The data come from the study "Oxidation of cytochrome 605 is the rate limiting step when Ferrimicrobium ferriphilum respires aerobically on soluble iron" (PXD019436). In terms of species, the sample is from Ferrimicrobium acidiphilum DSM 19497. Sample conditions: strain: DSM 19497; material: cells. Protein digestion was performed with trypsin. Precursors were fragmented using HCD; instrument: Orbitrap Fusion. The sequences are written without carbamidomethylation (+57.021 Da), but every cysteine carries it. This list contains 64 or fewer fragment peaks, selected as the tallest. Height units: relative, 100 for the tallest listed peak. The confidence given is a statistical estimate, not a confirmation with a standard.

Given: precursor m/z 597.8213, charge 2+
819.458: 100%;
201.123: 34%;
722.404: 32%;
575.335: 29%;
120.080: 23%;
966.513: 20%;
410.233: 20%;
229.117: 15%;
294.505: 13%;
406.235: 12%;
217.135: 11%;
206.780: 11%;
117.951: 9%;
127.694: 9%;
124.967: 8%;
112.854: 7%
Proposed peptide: DIFPFGVLMR
Match confidence: 0.90
Other possibilities: none found
Monoisotopic mass: 1193.6267 Da; Error: +1.1 ppm; Intensity explained: 77%; Bonds covered: 4 of 9; Source protein: WYL domain-containing protein (FEAC_01730, A0A0D8FYD0); Location: 181-190; Protein's organism: Ferrimicrobium acidiphilum; Precursor neutral mass: 1193.628 Da; Order not shown by the fragments: D1-I2, G6-R10
Assignments:
819.458: 100% y7+;
201.123: 34% a2+;
722.404: 32% y6+;
575.335: 29% y5+;
120.080: 23% F immonium;
966.513: 20% y8+;
410.233: 20% y7++;
229.117: 15% b2+;
294.505: 13% unassigned;
406.235: 12% unassigned;
217.135: 11% unassigned;
206.780: 11% unassigned;
117.951: 9% unassigned;
127.694: 9% unassigned;
124.967: 8% unassigned;
112.854: 7% unassigned